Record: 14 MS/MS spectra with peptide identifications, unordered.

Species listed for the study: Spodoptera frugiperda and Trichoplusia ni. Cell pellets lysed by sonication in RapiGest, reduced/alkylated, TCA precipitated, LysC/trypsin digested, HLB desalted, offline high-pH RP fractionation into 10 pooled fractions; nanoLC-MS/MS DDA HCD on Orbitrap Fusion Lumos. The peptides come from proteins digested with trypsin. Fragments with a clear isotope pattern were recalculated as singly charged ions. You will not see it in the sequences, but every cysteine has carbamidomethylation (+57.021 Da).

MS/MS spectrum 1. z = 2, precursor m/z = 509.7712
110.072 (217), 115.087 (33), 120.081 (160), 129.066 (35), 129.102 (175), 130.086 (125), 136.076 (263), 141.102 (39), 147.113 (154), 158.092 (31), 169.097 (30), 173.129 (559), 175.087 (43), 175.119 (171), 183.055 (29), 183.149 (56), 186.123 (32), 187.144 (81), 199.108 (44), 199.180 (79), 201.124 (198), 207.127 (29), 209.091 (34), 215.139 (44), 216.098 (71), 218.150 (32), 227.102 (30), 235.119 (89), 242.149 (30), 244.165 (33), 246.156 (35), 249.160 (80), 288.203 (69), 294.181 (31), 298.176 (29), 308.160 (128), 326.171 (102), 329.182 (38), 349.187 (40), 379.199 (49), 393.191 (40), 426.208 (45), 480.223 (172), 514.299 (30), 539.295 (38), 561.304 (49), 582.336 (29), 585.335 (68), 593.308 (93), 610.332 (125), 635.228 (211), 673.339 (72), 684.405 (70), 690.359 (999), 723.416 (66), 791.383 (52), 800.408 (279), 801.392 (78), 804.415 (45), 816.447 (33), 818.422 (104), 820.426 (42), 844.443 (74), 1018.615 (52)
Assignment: SLQPISSMR
Conf.: high, 99%
Molecular formula: C42H75N13O14S
Assigned peaks:
mz,ion
158.092,y1-NH3
173.129,a2
175.119,y1
201.124,b2
242.149,int LQ
298.176,int PIS
329.182,b3
393.191,y3
480.223,y4
593.308,y5
673.339,y6-NH3
690.359,y6
800.408,y7-H2O
801.392,y7-NH3
818.422,y7

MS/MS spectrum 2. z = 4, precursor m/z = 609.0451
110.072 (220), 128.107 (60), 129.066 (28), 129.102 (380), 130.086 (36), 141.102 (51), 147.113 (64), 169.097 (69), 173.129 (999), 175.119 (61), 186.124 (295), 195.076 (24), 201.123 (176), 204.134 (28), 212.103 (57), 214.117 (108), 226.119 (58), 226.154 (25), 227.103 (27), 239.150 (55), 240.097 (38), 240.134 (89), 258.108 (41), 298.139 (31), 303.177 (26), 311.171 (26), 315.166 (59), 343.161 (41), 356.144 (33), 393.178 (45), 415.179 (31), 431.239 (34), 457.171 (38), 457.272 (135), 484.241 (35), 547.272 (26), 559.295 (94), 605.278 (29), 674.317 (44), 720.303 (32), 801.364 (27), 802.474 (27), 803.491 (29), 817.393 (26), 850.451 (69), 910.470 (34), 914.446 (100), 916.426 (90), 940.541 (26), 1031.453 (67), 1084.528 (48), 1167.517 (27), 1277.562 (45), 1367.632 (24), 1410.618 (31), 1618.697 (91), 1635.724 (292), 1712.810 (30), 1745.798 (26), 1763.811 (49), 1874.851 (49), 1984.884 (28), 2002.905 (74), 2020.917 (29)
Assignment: SINVEQKPQNQHNNQN[Deamidated]QQQR
Conf.: fairly high, 85%
Molecular formula: C97H157N37O37
Assigned peaks:
mz,ion
110.072,imm(H)
173.129,a2
175.119,y1
186.124,int NV-CO
201.123,b2
214.117,int NV
226.119,int PQ
226.154,int KP
240.097,int EQ-H2O
258.108,int EQ
298.139,b3-NH3
303.177,y2
315.166,b3
343.161,int NVE
393.178,y6-NH3++
431.239,y3
559.295,y4
605.278,int PQNQH
674.317,y5
916.426,y7
1167.517,y9
1745.798,y14-NH3
1874.851,b16
2002.905,b17

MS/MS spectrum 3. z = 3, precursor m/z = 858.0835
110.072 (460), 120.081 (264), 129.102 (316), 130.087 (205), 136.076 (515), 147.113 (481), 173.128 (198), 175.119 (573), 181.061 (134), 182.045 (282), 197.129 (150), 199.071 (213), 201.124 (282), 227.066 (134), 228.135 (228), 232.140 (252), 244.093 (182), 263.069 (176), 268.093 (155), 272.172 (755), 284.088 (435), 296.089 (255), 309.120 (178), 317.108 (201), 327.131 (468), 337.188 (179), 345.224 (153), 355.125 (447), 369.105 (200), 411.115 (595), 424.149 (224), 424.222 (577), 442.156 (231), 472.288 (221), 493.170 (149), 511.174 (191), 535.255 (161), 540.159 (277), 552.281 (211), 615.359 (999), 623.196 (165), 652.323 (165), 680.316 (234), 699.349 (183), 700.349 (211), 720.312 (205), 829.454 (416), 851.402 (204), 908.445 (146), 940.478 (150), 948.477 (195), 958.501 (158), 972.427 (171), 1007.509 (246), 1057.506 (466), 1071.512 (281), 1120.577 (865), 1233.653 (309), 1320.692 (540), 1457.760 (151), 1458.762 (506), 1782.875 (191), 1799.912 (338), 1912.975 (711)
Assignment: EN[Deamidated]GASSIINNNHSIYQVDGNVIGR
Conf.: fairly high, 90%
Molecular formula: C107H170N34O40
Assigned peaks:
mz,ion
110.072,imm(H)
136.076,imm(Y)
173.128,int SI-CO
175.119,y1
201.124,int SI
227.066,b2-H2O
228.135,int IN
232.140,y2
244.093,int N[Deamidated]GA
284.088,b3-H2O
345.224,y3
355.125,b4-H2O
442.156,b5-H2O
552.281,y10-NH3++
615.359,y6
829.454,y8
940.478,y9-NH3
948.477,y17-NH3++
1120.577,y10
1233.653,y11
1320.692,y12
1457.760,y13
1782.875,y16-NH3
1799.912,y16
1912.975,y17

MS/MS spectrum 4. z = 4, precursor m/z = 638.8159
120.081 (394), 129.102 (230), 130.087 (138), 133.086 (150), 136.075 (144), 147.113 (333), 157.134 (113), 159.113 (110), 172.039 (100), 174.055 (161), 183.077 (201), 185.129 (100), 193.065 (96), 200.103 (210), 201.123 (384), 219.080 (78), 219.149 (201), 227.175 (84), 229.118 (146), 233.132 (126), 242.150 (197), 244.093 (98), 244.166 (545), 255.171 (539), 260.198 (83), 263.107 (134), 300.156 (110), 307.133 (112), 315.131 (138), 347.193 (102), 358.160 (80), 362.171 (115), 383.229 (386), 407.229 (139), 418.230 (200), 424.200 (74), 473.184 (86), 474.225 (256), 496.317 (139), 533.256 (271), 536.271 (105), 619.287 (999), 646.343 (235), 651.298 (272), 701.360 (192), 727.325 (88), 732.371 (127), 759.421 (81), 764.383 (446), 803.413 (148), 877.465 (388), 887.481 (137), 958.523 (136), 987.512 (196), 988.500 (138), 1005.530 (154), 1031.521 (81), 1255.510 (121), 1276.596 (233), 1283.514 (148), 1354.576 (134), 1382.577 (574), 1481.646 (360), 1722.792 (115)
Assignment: AQDIEAGDGTTSVVVIAGALLDAAEK and a calcium ion in place of two protons (+37.947 Da), position not fixed by the fragments
Conf.: fairly high, 90%
Assigned peaks:
mz,ion
129.102,y1-H2O
130.087,y1-NH3
147.113,y1
183.077,b2-NH3
200.103,b2
242.150,int IAG
244.093,int AGD
300.156,int LDA
315.131,b3
347.193,y3
418.230,y4
533.256,y5
646.343,y6
759.421,y7
887.481,y9
958.523,y10
1255.510,a13
1283.514,b13
1354.576,a14
1382.577,b14
1481.646,b15
1722.792,b18

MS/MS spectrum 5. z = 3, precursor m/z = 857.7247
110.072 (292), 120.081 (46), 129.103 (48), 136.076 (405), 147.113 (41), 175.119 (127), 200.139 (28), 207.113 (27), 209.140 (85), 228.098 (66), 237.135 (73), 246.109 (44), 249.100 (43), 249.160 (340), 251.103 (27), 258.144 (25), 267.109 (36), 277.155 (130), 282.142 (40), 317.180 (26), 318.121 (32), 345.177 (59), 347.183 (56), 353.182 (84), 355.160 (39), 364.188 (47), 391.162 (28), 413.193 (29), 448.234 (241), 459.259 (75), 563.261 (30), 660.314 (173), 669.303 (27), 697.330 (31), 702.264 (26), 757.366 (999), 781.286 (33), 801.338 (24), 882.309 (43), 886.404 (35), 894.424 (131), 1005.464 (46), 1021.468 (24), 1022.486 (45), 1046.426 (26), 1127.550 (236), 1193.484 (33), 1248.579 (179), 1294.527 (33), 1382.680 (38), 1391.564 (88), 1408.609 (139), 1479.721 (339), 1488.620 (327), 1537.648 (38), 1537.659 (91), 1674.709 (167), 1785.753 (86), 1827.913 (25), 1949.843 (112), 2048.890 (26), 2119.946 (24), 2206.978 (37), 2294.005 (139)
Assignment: LYSSAVFQHECPEQHPPDLCR isolated at M+1
Conf.: high, 99%
Molecular formula: C111H164N32O35S2
Assigned peaks:
mz,ion
110.072,imm(H)
120.081,imm(F)
136.076,imm(Y)
175.119,y1
228.098,int SSA-H2O
246.109,int SSA
249.100,int HE-H2O
249.160,a2
251.103,int YS
258.144,int SAV
267.109,int HE
277.155,b2
318.121,y2-NH3
345.177,int SSAV
355.160,int PEQ
364.188,b3
413.193,int FQH
448.234,y3
563.261,y4
660.314,y5
757.366,y6
894.424,y7
1005.464,y8-NH3
1022.486,y8
1248.579,y10
1408.609,y11
1537.648,y12
1674.709,y13
1785.753,y14-NH3
1949.843,y15
2119.946,y17
2206.978,y18
2294.005,y19

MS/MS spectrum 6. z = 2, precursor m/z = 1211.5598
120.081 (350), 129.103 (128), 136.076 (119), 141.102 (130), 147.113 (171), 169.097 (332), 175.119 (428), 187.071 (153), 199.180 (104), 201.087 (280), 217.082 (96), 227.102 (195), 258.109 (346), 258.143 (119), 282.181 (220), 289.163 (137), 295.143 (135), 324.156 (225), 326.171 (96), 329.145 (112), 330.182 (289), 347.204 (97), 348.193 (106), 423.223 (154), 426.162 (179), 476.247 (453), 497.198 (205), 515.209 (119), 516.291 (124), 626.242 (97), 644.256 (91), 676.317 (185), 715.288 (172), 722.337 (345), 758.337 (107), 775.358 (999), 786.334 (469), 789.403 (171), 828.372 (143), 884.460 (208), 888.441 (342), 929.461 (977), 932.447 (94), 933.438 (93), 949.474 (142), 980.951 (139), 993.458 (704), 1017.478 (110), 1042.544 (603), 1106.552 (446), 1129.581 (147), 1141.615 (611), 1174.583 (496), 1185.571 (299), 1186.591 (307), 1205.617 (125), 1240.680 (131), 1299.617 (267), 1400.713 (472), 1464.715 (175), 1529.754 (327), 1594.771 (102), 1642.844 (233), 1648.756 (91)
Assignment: AEEGAGEALECVVIGM[Oxidation]LCNLNR isolated at M+1
Conf.: high, 99%
Molecular formula: C98H165N29O36S3
Assigned peaks:
mz,ion
175.119,y1
201.087,b2
258.109,int EGA
289.163,y2
329.145,int AGEA
497.198,b6-H2O
515.209,b6
516.291,y4
626.242,b7-H2O
644.256,b7
676.317,y5
715.288,b8
789.403,y6
828.372,b9
929.461,y8-CH4SO
993.458,y8
1042.544,y9-CH4SO
1106.552,y9
1141.615,y10-CH4SO
1205.617,y10
1240.680,y11-CH4SO
1400.713,y12-CH4SO
1464.715,y12
1529.754,y13-CH4SO
1642.844,y14-CH4SO

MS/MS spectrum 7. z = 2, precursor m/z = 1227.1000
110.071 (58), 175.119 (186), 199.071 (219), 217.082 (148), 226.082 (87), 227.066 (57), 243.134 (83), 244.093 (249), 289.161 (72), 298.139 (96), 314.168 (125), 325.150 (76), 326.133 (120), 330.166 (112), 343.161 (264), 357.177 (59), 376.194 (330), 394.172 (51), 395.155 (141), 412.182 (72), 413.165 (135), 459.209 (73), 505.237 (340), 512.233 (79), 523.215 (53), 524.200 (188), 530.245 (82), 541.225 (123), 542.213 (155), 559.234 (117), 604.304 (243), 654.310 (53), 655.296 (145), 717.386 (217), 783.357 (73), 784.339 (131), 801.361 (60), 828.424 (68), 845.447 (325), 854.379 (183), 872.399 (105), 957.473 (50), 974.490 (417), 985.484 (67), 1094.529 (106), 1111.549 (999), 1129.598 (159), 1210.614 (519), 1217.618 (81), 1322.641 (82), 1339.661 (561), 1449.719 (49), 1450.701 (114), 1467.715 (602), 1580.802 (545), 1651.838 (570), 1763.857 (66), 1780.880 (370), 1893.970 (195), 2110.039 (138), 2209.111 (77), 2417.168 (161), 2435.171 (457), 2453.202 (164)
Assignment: QDVSELEALQEVHEQLVESNR isolated at M+1
Conf.: high, 99%
Molecular formula: C102H166N30O40
Assigned peaks:
mz,ion
110.071,imm(H)
175.119,y1
199.071,int SE-H2O
217.082,int SE
226.082,b2-H2O
227.066,b2-NH3
243.134,int EL
244.093,b2
289.161,y2
314.168,int LEA
325.150,b3-H2O
326.133,b3-NH3
330.166,int SEL
343.161,b3
357.177,int QEV
376.194,y3
412.182,b4-H2O
413.165,b4-NH3
459.209,int SELE
505.237,y4
541.225,b5-H2O
542.213,b5-NH3
559.234,b5
604.304,y5
654.310,b6-H2O
655.296,b6-NH3
717.386,y6
783.357,b7-H2O
784.339,b7-NH3
801.361,b7
828.424,y7-NH3
845.447,y7
872.399,b8
974.490,y8
985.484,b9
1094.529,y9-NH3
1111.549,y9
1210.614,y10
1322.641,y11-NH3
1339.661,y11
1449.719,y12-H2O
1450.701,y12-NH3
1467.715,y12
1580.802,y13
1651.838,y14
1763.857,y15-NH3
1780.880,y15
1893.970,y16
2110.039,y18
2209.111,y19

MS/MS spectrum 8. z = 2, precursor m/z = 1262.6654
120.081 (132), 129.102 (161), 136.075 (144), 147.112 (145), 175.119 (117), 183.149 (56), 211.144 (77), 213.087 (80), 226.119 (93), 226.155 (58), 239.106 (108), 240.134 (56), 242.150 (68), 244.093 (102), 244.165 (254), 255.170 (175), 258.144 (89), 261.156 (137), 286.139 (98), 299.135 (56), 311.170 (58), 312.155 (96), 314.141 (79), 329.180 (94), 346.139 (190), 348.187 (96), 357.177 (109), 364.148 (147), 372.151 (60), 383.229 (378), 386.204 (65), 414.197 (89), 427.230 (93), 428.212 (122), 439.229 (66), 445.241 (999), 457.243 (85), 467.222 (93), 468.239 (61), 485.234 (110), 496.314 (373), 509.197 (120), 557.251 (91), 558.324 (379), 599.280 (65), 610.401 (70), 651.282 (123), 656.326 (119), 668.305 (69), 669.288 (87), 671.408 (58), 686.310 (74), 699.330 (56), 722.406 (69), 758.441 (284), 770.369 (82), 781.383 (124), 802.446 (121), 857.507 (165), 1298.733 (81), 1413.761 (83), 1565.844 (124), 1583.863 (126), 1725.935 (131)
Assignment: N[Deamidated]GIAGANSIAAAVDGADVVVSILPSNK
Conf.: high, 98%
Molecular formula: C108H182N30O39
Assigned peaks:
mz,ion
129.102,y1-H2O
147.112,y1
183.149,int LP-CO
211.144,int LP
242.150,int GIA
244.093,int DGA
258.144,a3
261.156,y2
286.139,b3
299.135,int PSN
329.180,a4
348.187,y3
357.177,b4
386.204,a5
414.197,b5
427.230,y4-H2O
428.212,y4-NH3
445.241,y4
457.243,a6
467.222,b6-H2O
485.234,b6
558.324,y5
599.280,b7
668.305,b8-H2O
669.288,b8-NH3
671.408,y6
686.310,b8
758.441,y7
781.383,b9-H2O
857.507,y8
1298.733,y13
1413.761,y14
1565.844,y16-H2O
1583.863,y16
1725.935,y18

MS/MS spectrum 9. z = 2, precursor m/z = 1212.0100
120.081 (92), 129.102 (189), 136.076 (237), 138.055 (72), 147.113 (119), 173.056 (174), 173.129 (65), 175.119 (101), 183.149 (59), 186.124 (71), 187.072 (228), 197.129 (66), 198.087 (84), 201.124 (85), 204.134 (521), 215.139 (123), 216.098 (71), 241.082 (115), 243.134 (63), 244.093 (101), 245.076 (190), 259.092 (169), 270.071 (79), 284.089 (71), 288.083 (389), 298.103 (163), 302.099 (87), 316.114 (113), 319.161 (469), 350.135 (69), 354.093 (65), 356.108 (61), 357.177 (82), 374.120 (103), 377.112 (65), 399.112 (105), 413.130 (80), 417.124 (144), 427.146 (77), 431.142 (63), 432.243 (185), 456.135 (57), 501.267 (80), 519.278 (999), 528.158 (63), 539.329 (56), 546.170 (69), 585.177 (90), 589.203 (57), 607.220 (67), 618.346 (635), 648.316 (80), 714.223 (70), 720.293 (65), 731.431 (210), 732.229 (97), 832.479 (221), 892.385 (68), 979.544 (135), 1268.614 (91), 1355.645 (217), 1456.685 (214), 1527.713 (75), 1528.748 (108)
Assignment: DGDEEGEYATSCEFTIVSLDGK isolated at M+1
Conf.: fairly high, 90%
Molecular formula: C101H152N24O43S
Assigned peaks:
mz,ion
120.081,imm(F)
129.102,y1-H2O
136.076,imm(Y)
147.113,y1
173.056,b2
173.129,int SL-CO
186.124,y2-H2O
187.072,int EG
197.129,int TI-H2O
201.124,int SL
204.134,y2
215.139,int TI
241.082,int EE-H2O
245.076,int DE
259.092,int EE
270.071,b3-H2O
284.089,int GDE-H2O
288.083,b3
298.103,int EEG-H2O
302.099,int GDE
316.114,int EEG
319.161,y3
350.135,int GEY
356.108,int DEE-H2O
374.120,int DEE
377.112,int SCE
399.112,b4-H2O
417.124,b4
431.142,int GDEE
432.243,y4
501.267,y5-H2O
519.278,y5
528.158,b5-H2O
546.170,b5
585.177,b6-H2O
618.346,y6
714.223,b7-H2O
731.431,y7
732.229,b7
832.479,y8
979.544,y9
1268.614,y11
1355.645,y12
1456.685,y13

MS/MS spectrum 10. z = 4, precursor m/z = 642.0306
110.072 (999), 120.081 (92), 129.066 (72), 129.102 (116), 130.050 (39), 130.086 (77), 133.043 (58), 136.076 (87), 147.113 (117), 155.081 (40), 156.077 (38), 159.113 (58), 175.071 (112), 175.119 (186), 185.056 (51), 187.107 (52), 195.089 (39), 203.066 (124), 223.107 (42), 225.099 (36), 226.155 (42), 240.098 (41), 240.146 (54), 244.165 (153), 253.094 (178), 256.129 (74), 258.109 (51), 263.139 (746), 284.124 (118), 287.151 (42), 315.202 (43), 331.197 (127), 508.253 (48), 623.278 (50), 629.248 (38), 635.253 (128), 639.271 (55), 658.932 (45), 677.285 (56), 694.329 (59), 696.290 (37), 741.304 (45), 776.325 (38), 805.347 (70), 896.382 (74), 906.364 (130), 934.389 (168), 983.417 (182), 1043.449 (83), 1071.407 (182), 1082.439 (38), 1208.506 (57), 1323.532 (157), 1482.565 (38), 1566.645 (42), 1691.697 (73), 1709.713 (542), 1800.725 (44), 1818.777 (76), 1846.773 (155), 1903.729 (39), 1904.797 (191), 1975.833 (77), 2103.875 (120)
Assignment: FRDEEQEHHDTGIDHGAEQAPF
Conf.: fairly high, 90%
Molecular formula: C109H153N33O40
Assigned peaks:
mz,ion
110.072,imm(H)
120.081,imm(F)
129.066,int GA
195.089,int HG
225.099,int HD-CO
240.098,int EQ-H2O
253.094,int HD
258.109,int EQ
263.139,y2
287.151,b2-NH3
677.285,b5
741.304,b12++
805.347,b6
934.389,b7
1208.506,b9
1323.532,b10
1691.697,b14-H2O
1709.713,b14
1818.777,a15
1846.773,b15
2103.875,b18

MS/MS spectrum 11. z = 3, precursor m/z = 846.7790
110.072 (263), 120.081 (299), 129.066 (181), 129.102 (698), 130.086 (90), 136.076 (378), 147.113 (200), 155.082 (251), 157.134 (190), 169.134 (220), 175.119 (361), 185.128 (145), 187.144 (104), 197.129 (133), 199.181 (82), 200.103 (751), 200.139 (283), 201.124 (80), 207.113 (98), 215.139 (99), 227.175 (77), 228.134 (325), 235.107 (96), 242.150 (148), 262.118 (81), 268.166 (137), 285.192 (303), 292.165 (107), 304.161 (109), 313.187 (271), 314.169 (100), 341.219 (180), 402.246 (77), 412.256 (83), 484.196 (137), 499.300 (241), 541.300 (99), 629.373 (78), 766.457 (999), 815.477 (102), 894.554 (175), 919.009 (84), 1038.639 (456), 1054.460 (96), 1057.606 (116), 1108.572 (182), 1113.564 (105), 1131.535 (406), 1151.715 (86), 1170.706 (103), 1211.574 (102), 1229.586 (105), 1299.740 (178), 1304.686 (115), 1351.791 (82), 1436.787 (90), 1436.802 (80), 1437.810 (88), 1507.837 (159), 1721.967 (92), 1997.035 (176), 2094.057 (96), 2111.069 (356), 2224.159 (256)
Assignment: GAAILN[Deamidated]CDTIAHELYKPGLPLNR isolated at M+1
Conf.: fairly high, 90%
Molecular formula: C112H181N31O34S
Assigned peaks:
mz,ion
110.072,imm(H)
129.066,b2
136.076,imm(Y)
175.119,y1
200.103,b3
268.166,int PGL
285.192,a4
313.187,b4
402.246,y3
499.300,y4
541.300,b6
766.457,y7
894.554,y8
919.009,y16++
1057.606,y9
1170.706,y10
1299.740,y11
1436.802,y12
1437.810,y12 13C
1507.837,y13
1721.967,y15
1997.035,y17
2094.057,y18-H2O

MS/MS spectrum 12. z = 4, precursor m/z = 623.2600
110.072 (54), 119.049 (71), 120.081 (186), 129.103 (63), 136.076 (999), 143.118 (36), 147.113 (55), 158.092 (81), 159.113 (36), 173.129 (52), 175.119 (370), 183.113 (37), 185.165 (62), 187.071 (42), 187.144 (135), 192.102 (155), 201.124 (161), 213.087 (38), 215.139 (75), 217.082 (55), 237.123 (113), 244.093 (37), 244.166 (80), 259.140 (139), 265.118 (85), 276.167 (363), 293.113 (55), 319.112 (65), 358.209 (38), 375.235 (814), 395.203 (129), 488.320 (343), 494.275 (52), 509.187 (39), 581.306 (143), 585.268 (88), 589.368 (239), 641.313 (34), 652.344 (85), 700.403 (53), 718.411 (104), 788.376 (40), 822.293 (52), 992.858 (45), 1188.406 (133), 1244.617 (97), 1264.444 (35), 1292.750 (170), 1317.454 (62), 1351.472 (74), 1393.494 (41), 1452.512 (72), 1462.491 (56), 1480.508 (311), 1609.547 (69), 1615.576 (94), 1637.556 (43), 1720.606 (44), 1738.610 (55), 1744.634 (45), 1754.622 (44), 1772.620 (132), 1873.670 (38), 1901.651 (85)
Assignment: YTDEYIYSDYEYEETLVTR + a calcium ion in place of two protons (+37.947 Da) (site open)
Conf.: fairly high, 90%
Assigned peaks:
mz,ion
136.076,imm(Y)
158.092,y1-NH3
173.129,int VT-CO
175.119,y1
183.113,int VT-H2O
187.144,int TL-CO
201.124,int VT
215.139,int TL
217.082,int TD
237.123,a2
259.140,y2-NH3
265.118,b2
276.167,y2
293.113,int EY
358.209,y3-NH3
375.235,y3
488.320,y4
509.187,b4
589.368,y5
700.403,y6-H2O
718.411,y6
1188.406,b9
1351.472,b10
1452.512,a11
1462.491,b11-H2O
1480.508,b11
1744.634,a13
1754.622,b13-H2O
1772.620,b13
1873.670,a14
1901.651,b14

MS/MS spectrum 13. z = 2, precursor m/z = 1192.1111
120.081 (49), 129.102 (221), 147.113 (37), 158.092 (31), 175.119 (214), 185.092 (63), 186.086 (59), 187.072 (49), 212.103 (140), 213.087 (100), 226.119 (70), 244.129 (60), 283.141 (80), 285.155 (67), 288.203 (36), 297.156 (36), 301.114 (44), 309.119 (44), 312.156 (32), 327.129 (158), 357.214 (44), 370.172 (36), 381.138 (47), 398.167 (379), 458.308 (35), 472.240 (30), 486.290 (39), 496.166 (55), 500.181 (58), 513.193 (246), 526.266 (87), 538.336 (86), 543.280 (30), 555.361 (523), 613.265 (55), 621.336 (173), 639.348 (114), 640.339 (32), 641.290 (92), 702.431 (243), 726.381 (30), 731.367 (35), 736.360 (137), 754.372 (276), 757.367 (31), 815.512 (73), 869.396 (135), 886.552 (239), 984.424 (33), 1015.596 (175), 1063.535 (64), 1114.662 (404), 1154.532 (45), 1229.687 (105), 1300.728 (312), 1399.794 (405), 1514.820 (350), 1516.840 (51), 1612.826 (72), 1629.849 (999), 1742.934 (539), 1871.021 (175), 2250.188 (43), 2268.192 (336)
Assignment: DPNADKLN[Deamidated]DVADVEALFPGLLR
Conf.: high, 99%
Molecular formula: C105H167N27O36
Assigned peaks:
mz,ion
120.081,imm(F)
158.092,y1-NH3
175.119,y1
185.092,a2
186.086,int NA
187.072,int AD
212.103,int PN
213.087,b2
244.129,int DK
283.141,int PNA
288.203,y2
301.114,int NAD
309.119,b3-H2O
327.129,b3
357.214,int DKL
370.172,a4
381.138,b4-NH3
398.167,b4
458.308,y4
472.240,int DKLN[Deamidated]
496.166,b5-NH3
513.193,b5
526.266,int PNADK
538.336,y5-NH3
555.361,y5
639.348,int PNADKL
641.290,b6
702.431,y6
726.381,a7
736.360,b7-H2O
754.372,b7
815.512,y7
869.396,b8
886.552,y8
984.424,b9
1015.596,y9
1114.662,y10
1154.532,b11
1229.687,y11
1300.728,y12
1399.794,y13
1514.820,y14
1612.826,y15-NH3
1629.849,y15
1742.934,y16
1871.021,y17
2250.188,y21-H2O
2268.192,y21

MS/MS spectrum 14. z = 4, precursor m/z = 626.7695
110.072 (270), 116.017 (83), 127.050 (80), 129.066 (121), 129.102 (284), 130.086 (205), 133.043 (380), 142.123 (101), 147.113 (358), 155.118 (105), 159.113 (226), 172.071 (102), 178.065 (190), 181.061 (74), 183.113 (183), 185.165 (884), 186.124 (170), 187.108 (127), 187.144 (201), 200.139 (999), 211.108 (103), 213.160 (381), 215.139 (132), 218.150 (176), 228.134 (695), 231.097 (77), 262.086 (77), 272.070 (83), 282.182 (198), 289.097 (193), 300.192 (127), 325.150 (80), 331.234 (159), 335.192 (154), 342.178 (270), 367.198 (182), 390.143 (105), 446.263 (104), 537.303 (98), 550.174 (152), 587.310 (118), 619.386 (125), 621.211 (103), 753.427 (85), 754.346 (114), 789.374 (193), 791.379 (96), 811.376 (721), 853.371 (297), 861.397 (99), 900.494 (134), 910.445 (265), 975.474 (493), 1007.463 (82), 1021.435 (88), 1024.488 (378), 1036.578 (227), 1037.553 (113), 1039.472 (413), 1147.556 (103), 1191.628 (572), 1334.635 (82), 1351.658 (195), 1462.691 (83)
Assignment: CQTCAGNMTECPGHFGHIDLAK
Conf.: high, 99%
Molecular formula: C102H158N32O34S4
Assigned peaks:
mz,ion
110.072,imm(H)
129.102,y1-H2O
130.086,y1-NH3
133.043,a1
147.113,y1
200.139,y2-H2O
218.150,y2
272.070,b2-NH3
289.097,b2
331.234,y3
390.143,b3
446.263,y4
550.174,b4
587.310,y11-H2O++
621.211,b5
753.427,y7
791.379,y14++
900.494,y8
1037.553,y9
1191.628,y11
1334.635,y12-NH3
1351.658,y12
1462.691,y13-H2O